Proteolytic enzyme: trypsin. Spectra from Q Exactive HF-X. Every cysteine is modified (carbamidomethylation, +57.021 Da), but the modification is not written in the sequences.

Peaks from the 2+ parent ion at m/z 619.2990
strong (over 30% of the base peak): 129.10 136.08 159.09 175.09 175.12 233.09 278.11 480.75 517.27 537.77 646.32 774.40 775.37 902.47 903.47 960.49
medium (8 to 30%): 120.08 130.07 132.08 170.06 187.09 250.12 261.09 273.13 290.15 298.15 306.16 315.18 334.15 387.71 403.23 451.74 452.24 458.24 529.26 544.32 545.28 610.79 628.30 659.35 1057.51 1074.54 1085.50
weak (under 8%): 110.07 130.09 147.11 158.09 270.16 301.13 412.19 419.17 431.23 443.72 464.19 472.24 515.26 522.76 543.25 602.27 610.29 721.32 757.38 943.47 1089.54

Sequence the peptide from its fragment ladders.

The precursor at m/z 619.2990 with charge 2+ has a neutral mass of 1236.583 Da.

y ladder from the C-terminus, baseline water + proton = 19.018:
y1 175.12: +156.10 = R
y2 290.15: +115.03 = D
y3 403.23: +113.08 = L/I
y4 517.27: +114.04 = N
y5 646.32: +129.05 = E
y6 774.40: +128.08 = K
y7 960.49: +186.09 = W
y8 1074.54: +114.05 = N
Step from the last y ion to MH+: 163.05 = Y

b series | from N-terminus | start H+ (1.007):
b2 278.11: +277.10 = a mass that would fit N + Y
b3 464.19: +186.08 = W
b5 721.32: +257.13 = a mass that would fit A + W, or E + K, or R + T

The matched peptide reads YNWKENLDR and has a calculated mass of 1236.589 Da. The ladders do not distinguish L from I.

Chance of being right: 0.99
Ion assignments: immonium Y = 136.08; y1-17 = 158.09; immonium W = 159.09; y1 = 175.12; a2 = 250.12; b2-17 = 261.09; int(NW-28) = 273.13; b2 = 278.11; y2 = 290.15; int(NW) = 301.13; int(WK) = 315.18; y6^2 = 387.71; y3 = 403.23; b3 = 464.19; y7-17^2 = 472.24; y7^2 = 480.75; y4 = 517.27; y8-17^2 = 529.26; y8^2 = 537.77; p-18^2 = 610.29; p-17^2 = 610.79; y5-18 = 628.30; y5 = 646.32; b5 = 721.32; y6-17 = 757.38; y6 = 774.40; y7-17 = 943.47; y7 = 960.49; y8-17 = 1057.51; y8 = 1074.54
Probably mixed in: FWKDDLQQR/2 at m/z 618.31, with b2 = 334.15; y3 = 431.23; y4 = 544.32; y5 = 659.35; y7 = 902.47